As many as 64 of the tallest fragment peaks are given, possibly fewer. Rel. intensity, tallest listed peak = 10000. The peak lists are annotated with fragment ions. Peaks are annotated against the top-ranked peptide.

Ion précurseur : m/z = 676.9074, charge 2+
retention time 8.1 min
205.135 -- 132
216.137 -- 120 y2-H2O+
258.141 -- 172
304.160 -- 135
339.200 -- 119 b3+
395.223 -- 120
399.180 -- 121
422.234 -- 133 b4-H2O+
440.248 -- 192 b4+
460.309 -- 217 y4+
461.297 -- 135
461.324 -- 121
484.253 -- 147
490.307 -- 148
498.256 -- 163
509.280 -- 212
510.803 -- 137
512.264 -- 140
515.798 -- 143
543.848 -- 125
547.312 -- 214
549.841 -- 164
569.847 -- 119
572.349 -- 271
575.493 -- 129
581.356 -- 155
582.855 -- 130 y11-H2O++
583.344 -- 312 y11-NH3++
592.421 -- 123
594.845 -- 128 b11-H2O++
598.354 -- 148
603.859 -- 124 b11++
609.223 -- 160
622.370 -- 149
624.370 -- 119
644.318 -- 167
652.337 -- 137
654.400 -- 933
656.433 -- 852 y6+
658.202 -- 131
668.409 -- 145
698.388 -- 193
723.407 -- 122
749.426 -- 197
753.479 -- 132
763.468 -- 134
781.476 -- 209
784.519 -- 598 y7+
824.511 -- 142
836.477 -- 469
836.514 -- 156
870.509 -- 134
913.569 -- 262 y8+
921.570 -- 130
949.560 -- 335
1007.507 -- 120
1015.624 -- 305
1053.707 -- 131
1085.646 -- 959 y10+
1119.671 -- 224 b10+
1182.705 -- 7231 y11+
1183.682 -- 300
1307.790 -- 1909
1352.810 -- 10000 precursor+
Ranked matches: {"(+57.02)-LPATEKPVLLSK": "85%", "another sequence or form": "15%"}
Mods: carbamidomethylation on the N-terminus; Calculated monoisotopic mass: 1351.8075 Da; Cleavages seen: 9 of 11; Observed mass: 1351.800 Da; Order not shown by the fragments: P7-V8

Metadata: Material from Mus musculus was analysed. The sample: method: nanoLC-MS/MS, timsTOF Pro. For digestion, trypsin was used.